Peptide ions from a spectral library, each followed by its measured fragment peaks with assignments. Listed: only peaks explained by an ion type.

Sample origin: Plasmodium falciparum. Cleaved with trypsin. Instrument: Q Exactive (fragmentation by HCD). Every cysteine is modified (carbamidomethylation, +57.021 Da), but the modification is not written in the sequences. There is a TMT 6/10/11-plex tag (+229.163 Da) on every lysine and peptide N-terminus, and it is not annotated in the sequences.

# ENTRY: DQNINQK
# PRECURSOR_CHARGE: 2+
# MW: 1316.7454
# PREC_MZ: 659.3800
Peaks
1. 230.170|1.000 (whole tag)
2. 243.109|0.036 (internal QN)
3. 345.197|0.437 (b1)
4. 376.276|0.254 (y1)
5. 445.261|0.106 (a2)
6. 473.256|0.189 (b2)
7. 487.308|0.034 (y2-NH3)
8. 504.334|0.150 (y2)
9. 559.304|0.139 (a3)
10. 570.273|0.028 (b3-NH3)
11. 587.299|0.388 (b3)
12. 601.351|0.039 (y3-NH3)
13. 618.377|0.220 (y3)
14. 650.373|0.024 (parent-H2O++)
15. 650.867|0.090 (parent-NH3++)
16. 672.388|0.170 (a4)
17. 700.384|0.142 (b4)
18. 731.460|0.081 (y4)
19. 797.399|0.027 (b5-NH3)
20. 814.426|0.137 (b5)
21. 845.503|0.043 (y5)
22. 942.483|0.051 (b6)
23. 956.536|0.032 (y6-NH3)
24. 973.561|0.051 (y6)
$$$$
P(correct): 0.99

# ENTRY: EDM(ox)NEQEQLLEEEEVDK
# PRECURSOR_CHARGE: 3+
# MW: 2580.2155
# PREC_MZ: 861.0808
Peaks
1. 199.181|0.092 (internal LL-CO)
2. 214.155|0.051 (internal QL-CO)
3. 215.139|0.101 (internal LE-CO)
4. 227.175|0.069 (internal LL)
5. 230.170|0.625 (whole tag)
6. 231.098|0.079 (internal EE-CO)
7. 240.098|0.296 (internal EQ-H2O)
8. 241.082|0.424 (internal EE-H2O)
9. 242.150|0.051 (internal QL)
10. 243.134|0.163 (internal LE)
11. 244.093|0.060 (internal NE)
12. 258.109|0.279 (internal EQ)
13. 259.093|0.228 (internal EE)
14. 359.213|0.080 (b1)
15. 368.158|0.056 (internal QEQ-H2O)
16. 370.125|0.086 (internal EEE-H2O)
17. 372.177|0.047 (internal LEE)
18. 376.276|1.000 (y1)
19. 386.167|0.064 (internal QEQ)
20. 388.135|0.058 (internal EEE)
21. 474.240|0.274 (b2)
22. 491.303|0.683 (y2)
23. 557.277|0.049 (b3-CH4SO)
24. 590.371|0.364 (y3)
25. 621.275|0.221 (b3)
26. 671.320|0.094 (b4-CH4SO)
27. 701.404|0.054 (y4-H2O)
28. 719.414|0.214 (y4)
29. 735.319|0.231 (b4)
30. 800.363|0.150 (b5-CH4SO)
31. 830.446|0.046 (y5-H2O)
32. 836.366|0.047 (a5)
33. 848.457|0.131 (y5)
34. 864.361|0.314 (b5)
35. 928.422|0.108 (b6-CH4SO)
36. 977.499|0.097 (y6)
37. 992.420|0.204 (b6)
38. 1057.464|0.113 (b7-CH4SO)
39. 1106.542|0.087 (y7)
40. 1121.463|0.142 (b7)
41. 1185.523|0.116 (b8-CH4SO)
42. 1219.627|0.043 (y8)
43. 1249.522|0.126 (b8)
$$$$
P(correct): 0.99